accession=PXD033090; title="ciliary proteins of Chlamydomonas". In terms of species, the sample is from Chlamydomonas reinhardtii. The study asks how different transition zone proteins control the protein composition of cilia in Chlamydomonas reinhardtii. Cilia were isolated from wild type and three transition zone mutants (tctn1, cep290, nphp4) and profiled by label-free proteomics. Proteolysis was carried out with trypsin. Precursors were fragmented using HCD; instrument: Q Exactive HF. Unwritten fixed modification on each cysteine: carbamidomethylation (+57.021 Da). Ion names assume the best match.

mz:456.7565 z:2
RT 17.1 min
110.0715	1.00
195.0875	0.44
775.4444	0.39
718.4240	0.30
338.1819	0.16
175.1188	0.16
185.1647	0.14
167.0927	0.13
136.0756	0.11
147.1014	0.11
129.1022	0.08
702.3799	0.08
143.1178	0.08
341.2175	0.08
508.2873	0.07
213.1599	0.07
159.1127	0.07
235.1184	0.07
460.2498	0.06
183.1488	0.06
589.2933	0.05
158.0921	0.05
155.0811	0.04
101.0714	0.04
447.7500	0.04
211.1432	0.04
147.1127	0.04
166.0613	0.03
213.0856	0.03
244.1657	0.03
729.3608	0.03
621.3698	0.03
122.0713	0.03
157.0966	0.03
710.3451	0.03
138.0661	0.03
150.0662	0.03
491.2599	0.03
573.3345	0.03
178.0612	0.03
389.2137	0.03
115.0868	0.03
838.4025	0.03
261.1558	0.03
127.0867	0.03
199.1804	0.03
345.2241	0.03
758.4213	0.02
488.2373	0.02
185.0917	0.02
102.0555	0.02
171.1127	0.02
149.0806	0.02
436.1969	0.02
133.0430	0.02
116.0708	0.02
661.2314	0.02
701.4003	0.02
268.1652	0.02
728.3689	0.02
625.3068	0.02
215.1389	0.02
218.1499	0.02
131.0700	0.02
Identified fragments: 110.0715 = imm. H; 127.0867 = internal-GP-CO; 136.0756 = imm. Y; 143.1178 = internal-GL-CO; 155.0811 = internal-GP; 158.0921 = y1-NH3; 167.0927 = a2; 171.1127 = internal-GL; 175.1188 = y1; 183.1488 = internal-PI-CO; 195.0875 = b2; 211.1432 = internal-PI; 268.1652 = internal-GPI; 345.2241 = y3; 447.7500 = parent-H2O++; 491.2599 = y4-NH3; 508.2873 = y4; 621.3698 = y5; 625.3068 = b6; 701.4003 = y6-NH3; 718.4240 = y6; 758.4213 = y7-NH3; 775.4444 = y7
Candidate: HGPIYGLR - confident
Mass error: +0.8 ppm | Explained intensity: 64% | Bonds covered: 7 of 7 | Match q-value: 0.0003 | Neutral mass: 911.498 Da | Termini: one end was not made by the enzyme